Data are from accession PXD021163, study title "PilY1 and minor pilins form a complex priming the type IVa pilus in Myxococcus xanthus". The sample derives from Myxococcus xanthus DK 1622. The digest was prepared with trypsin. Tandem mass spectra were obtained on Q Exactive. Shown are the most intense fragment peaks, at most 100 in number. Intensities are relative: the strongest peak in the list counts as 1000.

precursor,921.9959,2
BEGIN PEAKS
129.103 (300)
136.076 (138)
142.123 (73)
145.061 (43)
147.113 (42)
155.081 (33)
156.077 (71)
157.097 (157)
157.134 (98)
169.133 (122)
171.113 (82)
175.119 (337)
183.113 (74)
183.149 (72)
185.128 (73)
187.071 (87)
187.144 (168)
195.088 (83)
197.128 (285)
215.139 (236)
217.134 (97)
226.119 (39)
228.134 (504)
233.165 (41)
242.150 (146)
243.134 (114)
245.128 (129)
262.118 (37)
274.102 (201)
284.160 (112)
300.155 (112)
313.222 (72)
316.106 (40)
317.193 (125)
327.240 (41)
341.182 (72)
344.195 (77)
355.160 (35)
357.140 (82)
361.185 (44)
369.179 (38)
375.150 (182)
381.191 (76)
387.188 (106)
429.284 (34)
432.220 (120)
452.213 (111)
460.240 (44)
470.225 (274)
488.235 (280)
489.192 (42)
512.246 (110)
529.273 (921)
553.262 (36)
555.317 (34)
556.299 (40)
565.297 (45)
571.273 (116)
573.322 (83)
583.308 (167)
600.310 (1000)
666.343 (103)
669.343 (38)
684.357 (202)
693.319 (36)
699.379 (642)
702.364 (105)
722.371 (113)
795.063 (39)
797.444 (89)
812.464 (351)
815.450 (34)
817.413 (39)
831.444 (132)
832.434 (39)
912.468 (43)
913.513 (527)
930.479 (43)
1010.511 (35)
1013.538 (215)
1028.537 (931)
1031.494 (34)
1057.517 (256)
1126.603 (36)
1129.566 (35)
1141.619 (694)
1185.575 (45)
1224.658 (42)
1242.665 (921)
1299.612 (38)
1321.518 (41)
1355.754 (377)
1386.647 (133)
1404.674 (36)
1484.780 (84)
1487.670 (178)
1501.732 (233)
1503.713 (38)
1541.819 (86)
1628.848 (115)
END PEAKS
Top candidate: LTSGELTLDTLVAPAGER [99%]
Molecular formula: C79H135N21O29; Precursor error: +2.1 ppm; Share of listed intensity explained: 66%; Bond coverage: 14 of 17; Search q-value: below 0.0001; Precursor neutral mass: 1841.977 Da; Stretches of unproven order: L1-T2, G4-E5, G16-E17
Matched peaks:
m/z 145.061: internal SG
m/z 171.113: internal VA
m/z 175.119: y1+
m/z 187.071: internal GE
m/z 187.144: a2+
m/z 197.128: b2-H2O+
m/z 215.139: b2+
m/z 226.119: internal PAG
m/z 243.134: internal EL
m/z 274.102: internal SGE
m/z 284.160: b3-H2O+
m/z 300.155: internal GEL
m/z 341.182: b4-H2O+
m/z 355.160: internal PAGE
m/z 361.185: y3+
m/z 375.150: internal TSGE
m/z 387.188: internal SGEL
m/z 432.220: y4+
m/z 460.240: a5+
m/z 470.225: b5-H2O+
m/z 488.235: b5+
m/z 512.246: y5-NH3+
m/z 529.273: y5+
m/z 583.308: b6-H2O+
m/z 600.310: y6+
m/z 684.357: b7-H2O+
m/z 699.379: y7+
m/z 702.364: b7+
m/z 797.444: b8-H2O+
m/z 812.464: y8+
m/z 815.450: b8+
m/z 912.468: b9-H2O+
m/z 913.513: y9+
m/z 930.479: b9+
m/z 1028.537: y10+
m/z 1126.603: b11-H2O+
m/z 1141.619: y11+
m/z 1224.658: y12-H2O+
m/z 1242.665: y12+
m/z 1355.754: y13+
m/z 1541.819: y15+
m/z 1628.848: y16+